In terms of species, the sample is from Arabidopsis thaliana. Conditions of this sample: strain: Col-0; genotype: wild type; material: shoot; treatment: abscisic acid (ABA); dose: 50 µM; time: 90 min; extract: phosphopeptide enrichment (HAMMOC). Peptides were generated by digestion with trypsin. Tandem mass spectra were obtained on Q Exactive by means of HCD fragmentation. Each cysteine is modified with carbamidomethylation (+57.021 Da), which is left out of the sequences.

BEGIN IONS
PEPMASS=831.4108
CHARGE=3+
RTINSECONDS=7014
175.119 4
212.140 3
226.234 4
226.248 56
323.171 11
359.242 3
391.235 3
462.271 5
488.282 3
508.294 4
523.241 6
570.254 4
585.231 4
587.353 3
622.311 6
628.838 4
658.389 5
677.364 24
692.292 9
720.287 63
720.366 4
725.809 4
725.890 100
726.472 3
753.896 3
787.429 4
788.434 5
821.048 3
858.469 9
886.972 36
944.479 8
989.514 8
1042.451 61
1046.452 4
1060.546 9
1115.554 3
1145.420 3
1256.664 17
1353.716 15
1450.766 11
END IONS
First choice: (pyro)-QRS(ph)WVPPQPPPVAMAEAVEAIR
Conf.: near certain, 99%
Modified residues: cyclisation to pyroglutamate on the N-terminus and phosphorylation on S3
Bonds covered: 13 of 21
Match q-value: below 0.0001
From protein: Peroxisomal membrane protein PEX14 (PEX14, Q9FXT6)
Position in protein: 425-446
Peak identities: y(1) (175.119) | y(3) (359.242) | y(4) (488.282) | y(5) (587.353) | y(6) (658.389) | y(7) (787.429) | y(8) (858.469) | y(9) (989.514) | y(10) (1060.546) | y(12) (1256.664) | y(12)++ (628.838) | y(13) (1353.716) | y(13)++ (677.364) | y(14) (1450.766) | y(14)++ (725.890) | y(17)++ (886.972) | b(5) (720.287) | b(8) (1042.451) | b(9)++ (570.254) | b(4)-H3PO4 (523.241) | b(5)-H3PO4 (622.311) | b(8)-H3PO4 (944.479) | a(5) (692.292) | int PPQ (323.171) | int PPPV (391.235) | int PPPVA (462.271)